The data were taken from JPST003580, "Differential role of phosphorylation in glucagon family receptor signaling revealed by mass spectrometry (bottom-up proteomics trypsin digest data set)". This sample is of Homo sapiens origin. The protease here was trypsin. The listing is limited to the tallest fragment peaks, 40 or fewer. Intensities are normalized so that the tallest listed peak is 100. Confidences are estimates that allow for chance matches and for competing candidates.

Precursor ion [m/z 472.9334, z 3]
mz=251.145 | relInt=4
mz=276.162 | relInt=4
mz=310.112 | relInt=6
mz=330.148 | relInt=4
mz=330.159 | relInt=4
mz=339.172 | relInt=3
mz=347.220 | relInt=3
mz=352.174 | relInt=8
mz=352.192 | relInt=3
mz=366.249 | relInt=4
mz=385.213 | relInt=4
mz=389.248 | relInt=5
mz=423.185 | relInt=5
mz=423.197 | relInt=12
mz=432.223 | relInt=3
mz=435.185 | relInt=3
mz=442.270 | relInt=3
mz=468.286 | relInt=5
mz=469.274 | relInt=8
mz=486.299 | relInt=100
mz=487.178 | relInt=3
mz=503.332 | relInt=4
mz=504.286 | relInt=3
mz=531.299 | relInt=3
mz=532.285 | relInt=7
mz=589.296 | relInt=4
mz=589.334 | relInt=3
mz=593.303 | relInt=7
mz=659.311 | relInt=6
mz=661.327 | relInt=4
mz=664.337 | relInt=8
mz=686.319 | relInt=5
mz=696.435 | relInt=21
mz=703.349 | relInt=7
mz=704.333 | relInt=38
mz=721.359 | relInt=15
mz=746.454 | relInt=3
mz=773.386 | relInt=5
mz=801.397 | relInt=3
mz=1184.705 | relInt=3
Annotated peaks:
ion	m/z
y2	276.162
internal HGD	310.112
b6-18^2	352.174
y3	389.248
internal LHGD	423.197
y4-18	468.286
y4-17	469.274
y4	486.299
b4-18	531.299
b4-17	532.285
y6	696.435
b6-18	703.349
b6-17	704.333
b6	721.359
Candidate peptides:
1. [Carbamidomethyl]-QILHGDPLPLTR, 0.30
2. QILH[Carbamidomethyl]GDPLPLTR, 0.10
3. another sequence or form, 0.60
Positional isomers that this scan does not fully resolve.